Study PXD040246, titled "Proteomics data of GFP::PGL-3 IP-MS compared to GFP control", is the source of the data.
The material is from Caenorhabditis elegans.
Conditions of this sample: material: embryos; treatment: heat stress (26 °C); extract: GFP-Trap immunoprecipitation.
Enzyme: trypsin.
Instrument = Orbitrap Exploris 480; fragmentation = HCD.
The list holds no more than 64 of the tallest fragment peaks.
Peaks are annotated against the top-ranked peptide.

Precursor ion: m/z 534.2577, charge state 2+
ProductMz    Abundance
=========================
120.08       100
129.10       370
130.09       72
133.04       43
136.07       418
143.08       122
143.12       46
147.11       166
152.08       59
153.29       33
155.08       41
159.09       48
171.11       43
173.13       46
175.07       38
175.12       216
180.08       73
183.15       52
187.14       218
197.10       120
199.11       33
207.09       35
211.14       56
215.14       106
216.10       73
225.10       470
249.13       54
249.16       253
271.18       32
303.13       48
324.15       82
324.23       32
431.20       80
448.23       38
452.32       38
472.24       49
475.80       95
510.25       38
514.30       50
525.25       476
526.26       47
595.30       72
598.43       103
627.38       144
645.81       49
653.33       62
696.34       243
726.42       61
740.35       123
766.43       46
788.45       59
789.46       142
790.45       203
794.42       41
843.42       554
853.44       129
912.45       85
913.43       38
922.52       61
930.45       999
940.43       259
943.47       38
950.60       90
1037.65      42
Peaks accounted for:
imm F	120.08
imm C(cam)	133.04
y1	175.12
a2	197.10
b2-H2O	207.09
b2	225.10
y2-NH3	271.18
y3-NH3	431.20
y3	448.23
prec-H2O++	525.25
y4	595.30
y5	696.34
y6	843.42
y7-H2O	912.45
y7-NH3	913.43
y7	930.45
Top candidate: HSFTFC[+57.0215]LR (prob. 99%)
Modified residues: carbamidomethylation on C6
Chemical formula: C48H70N14O12S
Precursor error: -0.9 ppm
Intensity explained: 44%
Species: Caenorhabditis elegans
Neutral mass: 1066.501 Da
Stretches of unproven order: C6-L7